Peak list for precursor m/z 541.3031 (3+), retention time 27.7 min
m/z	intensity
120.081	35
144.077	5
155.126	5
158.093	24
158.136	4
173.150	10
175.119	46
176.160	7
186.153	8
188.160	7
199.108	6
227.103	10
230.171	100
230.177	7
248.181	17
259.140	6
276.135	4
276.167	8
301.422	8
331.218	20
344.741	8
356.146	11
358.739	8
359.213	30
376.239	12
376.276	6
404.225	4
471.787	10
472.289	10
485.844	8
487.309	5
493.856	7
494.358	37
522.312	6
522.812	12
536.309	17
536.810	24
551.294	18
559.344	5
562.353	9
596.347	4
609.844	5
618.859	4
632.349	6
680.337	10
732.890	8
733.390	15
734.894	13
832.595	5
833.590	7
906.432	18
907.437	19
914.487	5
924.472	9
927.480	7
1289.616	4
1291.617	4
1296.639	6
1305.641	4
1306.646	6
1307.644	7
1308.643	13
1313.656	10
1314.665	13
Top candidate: (+229.16)-EK(+229.16)PEEFQTR
Match probability: 0.99
Modified residues: a TMT 6/10/11-plex tag on the N-terminus and a TMT 6/10/11-plex tag on K2
Formula: C66[13C]8H118N16[15N]2O22
Monoisotopic mass: 1620.8877 Da
Cleavages seen: 7 of 8
Source protein: Catenin alpha-2 (Ctnna2, Q61301)
Taxon: Mus musculus
Assigned peaks:
immonium F	120.081
y1-NH3+	158.093
y1+	175.119
intact tag	230.171
y2-NH3+	259.140
y2+	276.167
a1+	331.218
internal PEE	356.146
b2++	358.739
b1+	359.213
y3+	404.225
b4++	471.787
b4++ isotope	472.289
b5++	536.309
y4+	551.294
b6++	609.844
y8++	632.349
y5+	680.337
y7+	906.432
y7+ isotope	907.437

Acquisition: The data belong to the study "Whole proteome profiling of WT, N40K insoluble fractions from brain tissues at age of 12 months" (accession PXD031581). The sample was obtained from Mus musculus. Sample details: run type: fraction series; material: hippocampus; time: 12 months of age; extract: RIPA-insoluble fraction (8 M urea, 2% SDS); tmt mix: wild type and N40K transgenic; fraction: 35. Proteolysis was carried out with trypsin. The peptide ions were fragmented by HCD; the mass spectrometer was Q Exactive HF.